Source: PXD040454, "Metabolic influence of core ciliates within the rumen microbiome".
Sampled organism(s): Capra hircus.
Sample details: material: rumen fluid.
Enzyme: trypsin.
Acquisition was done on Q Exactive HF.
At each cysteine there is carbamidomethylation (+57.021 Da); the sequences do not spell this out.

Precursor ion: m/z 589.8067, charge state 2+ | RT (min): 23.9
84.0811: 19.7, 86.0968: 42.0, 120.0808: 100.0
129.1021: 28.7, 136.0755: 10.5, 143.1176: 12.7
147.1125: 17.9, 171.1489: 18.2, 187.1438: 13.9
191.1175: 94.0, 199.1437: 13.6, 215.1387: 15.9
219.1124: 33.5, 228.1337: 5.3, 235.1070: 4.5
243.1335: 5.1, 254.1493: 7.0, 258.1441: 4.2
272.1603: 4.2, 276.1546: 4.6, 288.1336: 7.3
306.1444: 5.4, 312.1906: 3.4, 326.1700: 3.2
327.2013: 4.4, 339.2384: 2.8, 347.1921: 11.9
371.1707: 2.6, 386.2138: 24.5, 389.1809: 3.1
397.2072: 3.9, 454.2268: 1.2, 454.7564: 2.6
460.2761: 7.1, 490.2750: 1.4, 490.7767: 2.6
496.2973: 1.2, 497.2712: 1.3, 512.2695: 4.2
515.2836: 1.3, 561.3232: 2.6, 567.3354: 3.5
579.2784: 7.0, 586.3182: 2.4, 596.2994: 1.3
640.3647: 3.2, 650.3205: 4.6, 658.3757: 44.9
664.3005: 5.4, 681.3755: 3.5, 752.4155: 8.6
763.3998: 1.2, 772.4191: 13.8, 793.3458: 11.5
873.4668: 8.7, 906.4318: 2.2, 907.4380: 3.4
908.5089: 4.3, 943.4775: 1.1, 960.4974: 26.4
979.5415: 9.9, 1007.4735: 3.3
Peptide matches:
1) AFSTNPTLAEK, 99%
Mods: none | Mass error: +0.8 ppm | Matched intensity: 73%
Marked peaks: 84.0811 (immonium K-17) | 86.0968 (immonium L/I) | 120.0808 (immonium F) | 129.1021 (y_1-18) | 147.1125 (y_1) | 187.1438 (int(TL-28)) | 191.1175 (a_2) | 215.1387 (int(TL)) | 219.1124 (b_2) | 235.1070 (int(FS)) | 258.1441 (y_2-18) | 272.1603 (y_5-18^2+) | 276.1546 (y_2) | 288.1336 (b_3-18) | 306.1444 (b_3) | 312.1906 (int(PTL)) | 347.1921 (y_3) | 389.1809 (b_4-18) | 460.2761 (y_4) | 512.2695 (int(PTLAE)) | 561.3232 (y_5) | 640.3647 (y_6-18) | 658.3757 (y_6) | 772.4191 (y_7) | 873.4668 (y_8) | 943.4775 (y_9-17) | 960.4974 (y_9)